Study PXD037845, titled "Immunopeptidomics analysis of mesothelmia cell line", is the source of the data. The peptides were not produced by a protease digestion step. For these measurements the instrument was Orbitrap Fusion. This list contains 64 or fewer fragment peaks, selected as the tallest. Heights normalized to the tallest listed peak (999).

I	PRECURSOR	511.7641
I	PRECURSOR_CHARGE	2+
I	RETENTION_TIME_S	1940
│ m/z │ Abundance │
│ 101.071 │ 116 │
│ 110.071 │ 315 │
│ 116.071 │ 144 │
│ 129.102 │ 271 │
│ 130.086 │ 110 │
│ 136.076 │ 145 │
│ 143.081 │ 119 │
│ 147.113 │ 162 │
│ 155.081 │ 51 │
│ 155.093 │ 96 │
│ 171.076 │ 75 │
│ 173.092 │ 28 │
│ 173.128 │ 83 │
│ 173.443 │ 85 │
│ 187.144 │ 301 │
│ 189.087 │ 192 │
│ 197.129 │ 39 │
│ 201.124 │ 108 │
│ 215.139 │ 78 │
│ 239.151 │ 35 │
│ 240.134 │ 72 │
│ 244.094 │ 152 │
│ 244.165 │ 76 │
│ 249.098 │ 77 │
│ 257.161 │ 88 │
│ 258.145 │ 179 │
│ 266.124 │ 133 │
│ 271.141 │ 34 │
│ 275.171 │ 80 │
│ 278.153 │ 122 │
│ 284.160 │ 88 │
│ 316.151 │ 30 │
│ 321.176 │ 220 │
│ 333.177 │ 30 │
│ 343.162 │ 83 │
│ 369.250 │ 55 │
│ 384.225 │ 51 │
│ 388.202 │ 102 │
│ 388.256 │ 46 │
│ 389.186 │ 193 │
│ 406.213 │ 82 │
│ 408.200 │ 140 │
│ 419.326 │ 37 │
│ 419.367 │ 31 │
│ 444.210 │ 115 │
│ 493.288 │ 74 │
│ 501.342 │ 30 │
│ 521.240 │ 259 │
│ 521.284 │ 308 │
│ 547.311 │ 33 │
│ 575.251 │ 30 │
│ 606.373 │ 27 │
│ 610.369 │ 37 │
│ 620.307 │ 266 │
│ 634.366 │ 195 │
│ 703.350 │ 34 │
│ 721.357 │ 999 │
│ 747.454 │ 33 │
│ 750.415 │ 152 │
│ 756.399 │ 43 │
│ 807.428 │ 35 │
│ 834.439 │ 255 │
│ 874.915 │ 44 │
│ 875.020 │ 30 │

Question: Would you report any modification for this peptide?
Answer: No.

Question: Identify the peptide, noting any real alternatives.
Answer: STITVDQMK - secure

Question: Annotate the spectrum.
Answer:
- 101.071: immonium Q
- 129.102: y1-H2O
- 130.086: y1-NH3
- 147.113: y1
- 171.076: b2-H2O
- 189.087: b2
- 278.153: y2
- 284.160: b3-H2O
- 316.151: int. TVD
- 343.162: int. VDQ
- 388.202: y3-H2O
- 389.186: y3-NH3
- 406.213: y3
- 444.210: int. TVDQ
- 521.240: y4
- 620.307: y5
- 703.350: y6-H2O
- 721.357: y6
- 834.439: y7
Likely interfering peptide: HQAAIIIQK, charge 2, m/z 511.31; its peaks: b2 266.124, y2 275.171, y3 388.256, b4 408.200, y4 501.342, b5 521.284, b6 634.366, b7 747.454